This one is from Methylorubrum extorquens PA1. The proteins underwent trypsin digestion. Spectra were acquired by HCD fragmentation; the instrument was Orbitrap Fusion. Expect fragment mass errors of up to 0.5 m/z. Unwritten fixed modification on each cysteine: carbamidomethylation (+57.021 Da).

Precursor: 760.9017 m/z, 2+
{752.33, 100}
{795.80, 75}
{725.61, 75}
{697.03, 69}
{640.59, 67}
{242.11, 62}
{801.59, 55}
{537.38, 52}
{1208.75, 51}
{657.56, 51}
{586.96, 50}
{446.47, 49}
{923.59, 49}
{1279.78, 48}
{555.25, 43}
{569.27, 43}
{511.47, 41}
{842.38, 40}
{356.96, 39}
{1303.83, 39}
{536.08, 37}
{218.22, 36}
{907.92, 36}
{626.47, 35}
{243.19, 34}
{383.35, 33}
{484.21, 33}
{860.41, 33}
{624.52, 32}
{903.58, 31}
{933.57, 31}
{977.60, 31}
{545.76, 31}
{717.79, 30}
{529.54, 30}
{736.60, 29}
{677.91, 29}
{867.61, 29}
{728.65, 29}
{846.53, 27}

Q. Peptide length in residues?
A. The peptide has 15 residues.

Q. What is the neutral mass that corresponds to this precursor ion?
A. Evaluating 2 × (m/z − 1.00728) gives 1519.789 Da.

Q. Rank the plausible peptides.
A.
- AGIAGDIKDVYAEAK [99%]

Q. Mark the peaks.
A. 218.22: y2, 640.59: y12^2+, 697.03: y13^2+, 725.61: y14^2+, 752.33: parent-H2O^2+, 923.59: y8, 1208.75: y11, 1279.78: y12, 1303.83: b13

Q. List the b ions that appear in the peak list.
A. b13.

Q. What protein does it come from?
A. UPF0335 protein BK022_24425 (BK022_24425, A0A1S1P472), residues 34 to 48.